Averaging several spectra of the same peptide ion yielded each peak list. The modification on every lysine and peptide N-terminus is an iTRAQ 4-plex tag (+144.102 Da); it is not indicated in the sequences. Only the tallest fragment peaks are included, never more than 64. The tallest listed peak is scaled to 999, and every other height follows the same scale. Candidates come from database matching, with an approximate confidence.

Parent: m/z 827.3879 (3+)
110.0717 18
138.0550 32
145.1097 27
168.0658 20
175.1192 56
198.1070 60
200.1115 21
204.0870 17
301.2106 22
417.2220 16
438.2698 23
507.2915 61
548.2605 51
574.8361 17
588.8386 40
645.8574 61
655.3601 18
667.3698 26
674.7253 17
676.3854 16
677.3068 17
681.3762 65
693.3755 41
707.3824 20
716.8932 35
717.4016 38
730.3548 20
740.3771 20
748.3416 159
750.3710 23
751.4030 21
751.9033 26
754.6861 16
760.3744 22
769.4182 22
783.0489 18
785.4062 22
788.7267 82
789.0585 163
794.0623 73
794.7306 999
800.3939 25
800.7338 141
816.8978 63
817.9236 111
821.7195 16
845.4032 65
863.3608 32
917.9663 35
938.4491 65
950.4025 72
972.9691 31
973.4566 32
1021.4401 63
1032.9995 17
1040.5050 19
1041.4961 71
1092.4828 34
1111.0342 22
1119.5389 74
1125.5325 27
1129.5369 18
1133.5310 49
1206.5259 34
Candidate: RHS(ph)WGPGKNAASDAEMNQR
Confidence in the match: 99%
Modified residues: phosphorylation on S3 | Molecular formula: C94[13C]6H159N34[15N]2O34PS | Monoisotopic mass: 2479.1420 Da | Share of listed intensity explained: 69% | Source protein: A-kinase anchor protein 13 (Akap13, E9Q394) | Position in protein: 1530-1548 | Order not fixed by the main ion series: P6-K8, N17-Q18
Fragment ions:
imm(H) 110.0717
tag ion 145.1097
y1 175.1192
b1 301.2106
y3 417.2220
b2 438.2698
b3-H3PO4 507.2915
y4 548.2605
b8-H3PO4++ 588.8386
b9-H3PO4++ 645.8574
y5 677.3068
b10-H3PO4++ 681.3762
b4-H3PO4 693.3755
b11-H3PO4++ 716.8932
b11-H3PO4++ M+1 717.4016
b10++ 730.3548
y6 748.3416
prec-H3PO4+++ 794.7306
b12-H2O++ 800.3939
y14++ 816.8978
b13-H3PO4++ 817.9236
prec-NH3+++ 821.7195
y15++ 845.4032
y7 863.3608
b15-H3PO4++ 917.9663
y16++ 938.4491
y8 950.4025
y17-H3PO4++ 972.9691
y17-H3PO4++ M+1 973.4566
y9 1021.4401
b17-H3PO4++ 1040.5050
y18-H3PO4++ 1041.4961
y10 1092.4828
y11 1206.5259

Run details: This sample is of Mus musculus origin. Fragmentation: HCD.